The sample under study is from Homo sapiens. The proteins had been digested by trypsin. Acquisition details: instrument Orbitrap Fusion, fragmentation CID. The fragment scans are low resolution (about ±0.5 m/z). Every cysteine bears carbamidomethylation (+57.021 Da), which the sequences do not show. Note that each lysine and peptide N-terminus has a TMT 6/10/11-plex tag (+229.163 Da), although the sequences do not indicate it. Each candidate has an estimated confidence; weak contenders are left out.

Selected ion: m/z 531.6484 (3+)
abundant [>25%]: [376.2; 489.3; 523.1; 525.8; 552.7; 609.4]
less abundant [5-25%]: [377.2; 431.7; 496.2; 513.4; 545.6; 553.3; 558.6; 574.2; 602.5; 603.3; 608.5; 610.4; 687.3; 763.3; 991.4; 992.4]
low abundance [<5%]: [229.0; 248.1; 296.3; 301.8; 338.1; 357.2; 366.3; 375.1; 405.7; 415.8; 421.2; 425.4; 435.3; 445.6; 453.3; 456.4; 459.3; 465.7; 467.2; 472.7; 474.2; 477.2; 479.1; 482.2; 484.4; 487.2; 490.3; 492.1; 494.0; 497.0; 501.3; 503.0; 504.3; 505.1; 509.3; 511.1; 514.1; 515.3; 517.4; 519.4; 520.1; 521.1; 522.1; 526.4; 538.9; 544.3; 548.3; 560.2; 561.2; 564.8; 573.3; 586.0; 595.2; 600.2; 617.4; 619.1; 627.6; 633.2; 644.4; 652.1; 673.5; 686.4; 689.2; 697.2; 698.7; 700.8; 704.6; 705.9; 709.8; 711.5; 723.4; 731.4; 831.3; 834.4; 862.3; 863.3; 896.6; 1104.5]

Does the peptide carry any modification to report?
No modifications to list.

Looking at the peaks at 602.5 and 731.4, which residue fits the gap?
The interval measures 128.9 and matches glutamate (E), residue mass 129.0.

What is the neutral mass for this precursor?
1591.923 Da, i.e. (m/z − 1.00728) × 3.

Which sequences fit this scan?
FGDDVVEIIK, 0.95

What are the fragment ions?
[(609.4, "b9++"), (523.1, "y7++"), (552.7, "b8++"), (376.2, "y1+"), (489.3, "y2+"), (525.8, "p-H2O+++"), (496.2, "b7++"), (991.4, "b7+"), (431.7, "b6++"), (763.3, "b5+"), (602.5, "y3+"), (992.4, "b7+ 13C"), (490.3, "y2+ 13C"), (731.4, "y4+"), (1104.5, "b8+"), (415.8, "y5++")]

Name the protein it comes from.
Dedicator of cytokinesis protein 6 (DOCK6, Q96HP0), residues 1794 to 1803.

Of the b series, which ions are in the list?
b5, b6, b7, b8 and b9.

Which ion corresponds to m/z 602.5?
Peak at m/z 602.5, assigned y3+: the last 3 residues (IIK), charge 1+.